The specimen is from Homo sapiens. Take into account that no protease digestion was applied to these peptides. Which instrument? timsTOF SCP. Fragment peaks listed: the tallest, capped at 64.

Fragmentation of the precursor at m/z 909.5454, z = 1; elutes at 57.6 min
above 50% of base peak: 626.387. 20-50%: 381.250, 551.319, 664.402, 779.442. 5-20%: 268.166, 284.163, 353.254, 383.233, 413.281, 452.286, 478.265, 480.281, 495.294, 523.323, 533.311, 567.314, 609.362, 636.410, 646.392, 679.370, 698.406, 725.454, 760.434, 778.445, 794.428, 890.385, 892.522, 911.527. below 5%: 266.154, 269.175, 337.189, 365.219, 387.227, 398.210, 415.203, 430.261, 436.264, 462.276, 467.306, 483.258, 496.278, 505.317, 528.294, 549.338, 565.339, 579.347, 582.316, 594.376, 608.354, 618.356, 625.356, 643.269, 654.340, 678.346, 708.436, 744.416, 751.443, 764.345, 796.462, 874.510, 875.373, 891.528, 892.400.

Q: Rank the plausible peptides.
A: {"PSVPVALNI": "confident, 99%"}

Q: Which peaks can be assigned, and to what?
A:
430.261  y4+
626.387  y6+
725.454  y7+
284.163  b3+
480.281  b5+
551.319  b6+
664.402  b7+
778.445  b8+
609.362  y6-NH3+
533.311  b6-H2O+
646.392  b7-H2O+
760.434  b8-H2O+
452.286  a5+
523.323  a6+
636.410  a7+
891.528  prec-H2O+
268.166  int. PVA
381.250  int. PVAL
383.233  int. SVPV
495.294  int. PVALN

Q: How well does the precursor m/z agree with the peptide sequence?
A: That is an error of +5.5 ppm, since the calculated m/z is 909.5404.

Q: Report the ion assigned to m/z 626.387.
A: The identity of the m/z 626.387 peak is y6+: the last 6 residues (PVALNI), charge 1+.

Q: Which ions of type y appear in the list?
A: y4, y6 and y7.